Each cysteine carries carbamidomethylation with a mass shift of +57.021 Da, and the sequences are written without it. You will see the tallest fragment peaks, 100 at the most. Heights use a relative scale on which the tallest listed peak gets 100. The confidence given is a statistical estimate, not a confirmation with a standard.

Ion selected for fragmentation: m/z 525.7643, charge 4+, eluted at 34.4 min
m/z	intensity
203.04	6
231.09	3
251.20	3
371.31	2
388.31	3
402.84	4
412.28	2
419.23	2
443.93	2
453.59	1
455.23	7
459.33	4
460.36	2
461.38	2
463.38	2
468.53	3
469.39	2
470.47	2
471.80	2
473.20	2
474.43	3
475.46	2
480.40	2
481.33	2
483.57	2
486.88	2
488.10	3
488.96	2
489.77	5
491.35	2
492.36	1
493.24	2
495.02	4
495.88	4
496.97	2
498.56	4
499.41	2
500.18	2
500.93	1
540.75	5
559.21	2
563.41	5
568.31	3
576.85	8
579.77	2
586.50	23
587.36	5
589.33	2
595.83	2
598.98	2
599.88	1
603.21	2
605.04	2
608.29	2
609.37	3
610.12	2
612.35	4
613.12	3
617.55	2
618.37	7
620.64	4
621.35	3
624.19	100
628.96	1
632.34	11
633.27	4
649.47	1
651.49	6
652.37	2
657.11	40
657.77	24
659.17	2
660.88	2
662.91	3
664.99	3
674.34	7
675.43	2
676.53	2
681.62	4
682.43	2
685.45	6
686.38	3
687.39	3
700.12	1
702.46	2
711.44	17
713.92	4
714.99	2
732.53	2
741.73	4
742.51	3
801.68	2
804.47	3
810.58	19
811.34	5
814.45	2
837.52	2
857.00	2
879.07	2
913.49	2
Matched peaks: 624.19 y(15)^3+ | 657.11 y(16)^3+ | 586.50 y(14)^3+ | 810.58 y(13)^2+ | 632.34 b(10)^2+ | 618.37 b(5) | 674.34 y(6) | 459.33 y(4) | 388.31 y(3) | 231.09 b(2) | 675.43 y(6) M+1 | 837.52 y(7)
What it could be:
  MVIHHLEDCQYSQALKK (0.99)
Chemical formula: C91H146N26O27S2; Calculated monoisotopic mass: 2099.0292 Da; Precursor mass error: -0.5 ppm; Backbone bonds with an ion: 9 of 16; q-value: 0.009; Source protein: Anterior gradient protein 3 (AGR3, Q8TD06); Position in protein: 63-79; Neutral mass: 2099.028 Da; Order not fixed by the main ion series: L6-Q10, S12-Q13, L15-K17

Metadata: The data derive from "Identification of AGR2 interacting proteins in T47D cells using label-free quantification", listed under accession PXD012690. The analysed material came from Homo sapiens. Experimental condition: strain: T47D; material: cell lysate pull-down eluate; medium: DMEM high glucose with 10% fetal bovine serum. The digesting enzyme was trypsin. The fragmentation method was CID, and the measurements were made on LTQ Orbitrap Velos. Fragment m/z values are accurate only to about 0.5.